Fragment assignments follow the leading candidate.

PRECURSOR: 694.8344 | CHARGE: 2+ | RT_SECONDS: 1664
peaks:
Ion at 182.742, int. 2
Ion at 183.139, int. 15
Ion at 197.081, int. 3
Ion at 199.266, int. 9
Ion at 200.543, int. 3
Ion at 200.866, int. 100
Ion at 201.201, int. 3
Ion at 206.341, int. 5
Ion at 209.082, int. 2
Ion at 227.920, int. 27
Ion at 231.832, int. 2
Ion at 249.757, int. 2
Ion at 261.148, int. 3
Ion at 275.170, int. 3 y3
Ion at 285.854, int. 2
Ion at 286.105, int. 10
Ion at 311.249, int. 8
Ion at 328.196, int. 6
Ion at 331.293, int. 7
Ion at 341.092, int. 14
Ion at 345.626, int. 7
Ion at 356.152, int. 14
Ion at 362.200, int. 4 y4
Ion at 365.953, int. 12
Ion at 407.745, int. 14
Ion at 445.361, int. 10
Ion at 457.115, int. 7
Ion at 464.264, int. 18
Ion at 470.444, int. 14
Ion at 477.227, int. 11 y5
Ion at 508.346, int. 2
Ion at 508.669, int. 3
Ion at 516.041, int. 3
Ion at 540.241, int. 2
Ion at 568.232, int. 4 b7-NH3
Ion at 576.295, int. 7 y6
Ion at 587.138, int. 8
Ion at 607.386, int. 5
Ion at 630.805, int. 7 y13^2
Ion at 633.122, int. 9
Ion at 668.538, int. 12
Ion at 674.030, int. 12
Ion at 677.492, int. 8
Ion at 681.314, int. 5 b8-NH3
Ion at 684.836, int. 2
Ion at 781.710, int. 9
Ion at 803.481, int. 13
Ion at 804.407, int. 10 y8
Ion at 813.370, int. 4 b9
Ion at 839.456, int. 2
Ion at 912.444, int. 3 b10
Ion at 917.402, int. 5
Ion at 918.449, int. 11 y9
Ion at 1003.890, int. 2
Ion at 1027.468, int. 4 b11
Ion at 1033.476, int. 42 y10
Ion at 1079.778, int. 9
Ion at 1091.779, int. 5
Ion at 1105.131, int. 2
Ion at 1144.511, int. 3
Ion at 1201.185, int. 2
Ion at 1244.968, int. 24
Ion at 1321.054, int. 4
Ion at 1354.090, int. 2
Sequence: AGAGVDNIDVDSAGK [99%]
PTMs: none
Molecular formula: C56H93N17O24
Calculated mass: 1387.6579 Da
Error: -2.7 ppm
Intensity explained: 20%
Bonds covered: 8 of 14
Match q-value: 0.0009
Observed mass: 1387.654 Da

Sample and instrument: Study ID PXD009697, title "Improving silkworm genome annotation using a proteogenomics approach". The sample was obtained from Bombyx mori. The proteins were cleaved with trypsin. The peptides were measured on LTQ Orbitrap.